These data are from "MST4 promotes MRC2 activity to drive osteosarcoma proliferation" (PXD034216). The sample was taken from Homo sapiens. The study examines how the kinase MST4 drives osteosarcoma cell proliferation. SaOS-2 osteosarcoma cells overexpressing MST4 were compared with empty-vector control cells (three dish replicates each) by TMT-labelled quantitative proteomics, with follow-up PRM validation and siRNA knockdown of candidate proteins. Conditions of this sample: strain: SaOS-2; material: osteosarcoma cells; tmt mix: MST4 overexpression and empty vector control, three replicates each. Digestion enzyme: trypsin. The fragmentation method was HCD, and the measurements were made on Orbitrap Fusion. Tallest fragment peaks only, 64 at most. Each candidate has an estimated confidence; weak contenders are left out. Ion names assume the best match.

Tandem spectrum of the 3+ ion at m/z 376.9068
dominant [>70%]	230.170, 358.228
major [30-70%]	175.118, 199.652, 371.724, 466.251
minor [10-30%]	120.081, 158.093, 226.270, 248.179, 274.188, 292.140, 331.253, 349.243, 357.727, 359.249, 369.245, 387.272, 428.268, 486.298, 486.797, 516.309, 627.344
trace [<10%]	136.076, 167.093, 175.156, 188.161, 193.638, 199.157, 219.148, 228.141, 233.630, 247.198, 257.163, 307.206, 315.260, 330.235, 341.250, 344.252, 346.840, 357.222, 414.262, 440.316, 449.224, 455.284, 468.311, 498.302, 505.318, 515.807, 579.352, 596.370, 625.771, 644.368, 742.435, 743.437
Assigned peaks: 158.09 y1-NH3+; 175.12 y1+; 193.64 b1++; 230.17 intact tag; 257.16 y2-NH3+; 274.19 y2+; 307.21 b3++; 371.72 b4++; 387.27 y3+; 428.27 b5++; 468.31 b2-NH3+; 498.30 y4-H2O+; 516.31 y4+; 596.37 b3-NH3+; 627.34 y5-NH3+; 644.37 y5+; 742.44 b4+; 743.44 y6+
Top candidate: (tmt)-RVQEIVR (0.99)
Modified residues: a TMT 6/10/11-plex tag on the N-terminus; Mass error: +0.7 ppm; Matched intensity: 41%; Cleavages seen: 6 of 6; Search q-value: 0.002; Organism: Homo sapiens; Observed mass: 1127.699 Da; Residues whose order the peaks leave open: none